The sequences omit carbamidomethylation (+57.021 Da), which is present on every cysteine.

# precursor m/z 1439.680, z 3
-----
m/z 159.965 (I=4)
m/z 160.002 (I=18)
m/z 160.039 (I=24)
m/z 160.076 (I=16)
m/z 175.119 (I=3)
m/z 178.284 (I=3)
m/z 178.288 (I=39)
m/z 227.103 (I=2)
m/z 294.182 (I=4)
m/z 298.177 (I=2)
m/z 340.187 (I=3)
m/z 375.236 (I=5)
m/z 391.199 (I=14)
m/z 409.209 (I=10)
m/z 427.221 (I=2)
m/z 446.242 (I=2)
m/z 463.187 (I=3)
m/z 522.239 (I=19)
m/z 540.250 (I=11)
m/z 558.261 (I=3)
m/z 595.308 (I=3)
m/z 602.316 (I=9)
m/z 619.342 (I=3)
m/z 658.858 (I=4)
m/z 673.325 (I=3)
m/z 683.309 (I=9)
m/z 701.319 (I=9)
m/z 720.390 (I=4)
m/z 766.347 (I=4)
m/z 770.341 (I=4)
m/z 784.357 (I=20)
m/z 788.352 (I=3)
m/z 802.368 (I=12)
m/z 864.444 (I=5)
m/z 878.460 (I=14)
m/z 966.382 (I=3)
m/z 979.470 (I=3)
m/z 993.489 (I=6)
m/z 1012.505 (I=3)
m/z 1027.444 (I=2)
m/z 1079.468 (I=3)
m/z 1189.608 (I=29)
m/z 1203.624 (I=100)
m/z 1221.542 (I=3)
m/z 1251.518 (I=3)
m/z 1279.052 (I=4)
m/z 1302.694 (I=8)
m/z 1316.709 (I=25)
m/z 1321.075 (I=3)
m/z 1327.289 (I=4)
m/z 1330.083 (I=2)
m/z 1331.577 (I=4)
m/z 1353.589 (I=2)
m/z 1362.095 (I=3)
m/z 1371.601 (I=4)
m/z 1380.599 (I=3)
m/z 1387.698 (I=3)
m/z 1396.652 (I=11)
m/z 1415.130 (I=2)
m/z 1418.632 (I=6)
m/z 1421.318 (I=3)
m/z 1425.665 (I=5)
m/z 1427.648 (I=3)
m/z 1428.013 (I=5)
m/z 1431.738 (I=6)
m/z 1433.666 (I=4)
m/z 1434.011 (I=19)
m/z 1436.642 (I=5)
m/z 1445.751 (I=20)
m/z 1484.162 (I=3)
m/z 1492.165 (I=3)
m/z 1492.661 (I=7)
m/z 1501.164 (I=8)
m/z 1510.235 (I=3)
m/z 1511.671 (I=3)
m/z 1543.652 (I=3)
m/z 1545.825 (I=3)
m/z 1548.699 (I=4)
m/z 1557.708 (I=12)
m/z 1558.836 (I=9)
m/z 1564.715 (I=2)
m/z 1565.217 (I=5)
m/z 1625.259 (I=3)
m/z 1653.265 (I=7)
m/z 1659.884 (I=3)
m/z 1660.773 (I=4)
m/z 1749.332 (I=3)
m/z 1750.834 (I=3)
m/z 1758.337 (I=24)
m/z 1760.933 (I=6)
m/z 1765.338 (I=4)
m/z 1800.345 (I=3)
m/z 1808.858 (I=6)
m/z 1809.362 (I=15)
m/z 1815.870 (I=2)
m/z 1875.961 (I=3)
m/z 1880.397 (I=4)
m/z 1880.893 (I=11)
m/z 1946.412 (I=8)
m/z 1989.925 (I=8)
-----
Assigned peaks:
175.119	y1
227.103	b2
298.177	PIS internal
340.187	b3
375.236	y3
409.209	b4-H2O
427.221	b4
463.187	SME(me)T internal
540.250	b5-H2O
558.261	b5
602.316	y11(2+)
619.342	y5
658.858	y12(2+)
673.325	a6
683.309	b6-H2O
701.319	b6
720.390	y6
784.357	b7-H2O
802.368	b7
878.460	y8
993.489	y9
1012.505	b9
1203.624	y11
1221.542	b22(2+)
1279.052	b23(2+)
1316.709	y12
1387.698	y25(2+)
1427.648	b26-H2O(2+)
1433.666	p-H2O(3+)
1434.011	p-NH3(3+)
1436.642	b26(2+)
1445.751	y13
1492.165	b27-H2O(2+)
1492.661	b27-H2O(2+) isotope
1501.164	b27(2+)
1543.652	b14
1548.699	b28-H2O(2+)
1557.708	b28(2+)
1558.836	y14
1653.265	y30(2+)
1659.884	y15
1749.332	y32-H2O(2+)
1758.337	y32(2+)
1760.933	y16
1800.345	y33-NH3(2+)
1808.858	y33(2+)
1809.362	y33(2+) isotope
1875.961	y17
1880.397	y34(2+)
1880.893	y34(2+) isotope
Top hit: EPISME(me)TPIGDDEDSHLGDFIEDTTLELPLDSATTE(me)SLR
Posterior probability: 90%
Monoisotopic mass: 4316.0054 Da
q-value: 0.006
Protein: RNA polymerase sigma factor RpoD (rpoD, P00579)
Order not shown by the fragments: E1-P2, P8-I9, G10-D14, S15-E22, P29-L30, S32-A33, T35-E36, S37-L38

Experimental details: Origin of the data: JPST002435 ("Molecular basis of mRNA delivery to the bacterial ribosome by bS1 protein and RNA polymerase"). In terms of species, the sample is from Escherichia coli. Experimental condition: fraction: peptide SEC fraction 5. The digest was prepared with trypsin. Instrument and fragmentation method: Orbitrap Fusion Lumos, HCD.